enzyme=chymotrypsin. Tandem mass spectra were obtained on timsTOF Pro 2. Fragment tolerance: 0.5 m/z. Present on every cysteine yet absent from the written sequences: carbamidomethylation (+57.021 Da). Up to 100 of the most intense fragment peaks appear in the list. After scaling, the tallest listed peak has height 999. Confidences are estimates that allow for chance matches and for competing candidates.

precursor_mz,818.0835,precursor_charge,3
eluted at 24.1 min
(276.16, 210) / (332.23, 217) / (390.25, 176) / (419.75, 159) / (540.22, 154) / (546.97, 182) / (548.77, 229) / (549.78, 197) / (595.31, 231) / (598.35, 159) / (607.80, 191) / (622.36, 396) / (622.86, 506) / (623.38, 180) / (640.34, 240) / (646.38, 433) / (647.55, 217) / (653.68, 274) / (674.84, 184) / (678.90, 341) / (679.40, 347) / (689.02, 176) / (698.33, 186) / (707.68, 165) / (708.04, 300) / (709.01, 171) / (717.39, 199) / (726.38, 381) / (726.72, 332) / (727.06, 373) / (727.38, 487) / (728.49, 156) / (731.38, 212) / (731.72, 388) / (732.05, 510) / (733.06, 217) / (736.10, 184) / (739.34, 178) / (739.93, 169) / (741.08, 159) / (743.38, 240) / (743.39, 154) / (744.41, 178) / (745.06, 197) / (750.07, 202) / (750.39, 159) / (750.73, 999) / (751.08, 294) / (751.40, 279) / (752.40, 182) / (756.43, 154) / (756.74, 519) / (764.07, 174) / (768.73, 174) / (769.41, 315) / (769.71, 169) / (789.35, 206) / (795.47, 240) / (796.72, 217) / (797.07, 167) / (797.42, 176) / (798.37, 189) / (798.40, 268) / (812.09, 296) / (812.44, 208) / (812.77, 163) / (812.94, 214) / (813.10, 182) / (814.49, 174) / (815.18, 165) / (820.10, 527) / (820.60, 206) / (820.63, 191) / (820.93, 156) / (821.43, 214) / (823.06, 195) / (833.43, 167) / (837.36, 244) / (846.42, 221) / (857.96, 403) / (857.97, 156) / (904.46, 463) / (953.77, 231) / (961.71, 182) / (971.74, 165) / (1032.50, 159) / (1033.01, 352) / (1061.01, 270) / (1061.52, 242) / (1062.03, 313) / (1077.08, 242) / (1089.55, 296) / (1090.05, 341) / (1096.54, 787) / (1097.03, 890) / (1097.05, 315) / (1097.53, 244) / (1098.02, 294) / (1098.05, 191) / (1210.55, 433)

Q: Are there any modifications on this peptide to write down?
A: No, none to report.

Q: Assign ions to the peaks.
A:
m/z 276.16: y2
m/z 332.23: b3
m/z 548.77: b9^2
m/z 622.36: y10^2
m/z 646.38: y5
m/z 647.55: y5+i
m/z 678.90: y11^2
m/z 708.04: y17^3
m/z 726.38: b18^3
m/z 731.72: y18^3
m/z 739.34: b6
m/z 743.38: y6-H2O
m/z 769.41: y19^3
m/z 846.42: b14^2
m/z 857.96: y14^2
m/z 1033.01: b17^2
m/z 1061.01: y17^2
m/z 1097.03: y18^2

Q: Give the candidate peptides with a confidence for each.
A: {"FLAYEDKNDIPKEKDEKIAW": 0.99}

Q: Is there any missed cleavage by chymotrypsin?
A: Missed cleavages: 3; C-terminal to F1, L2 and Y4.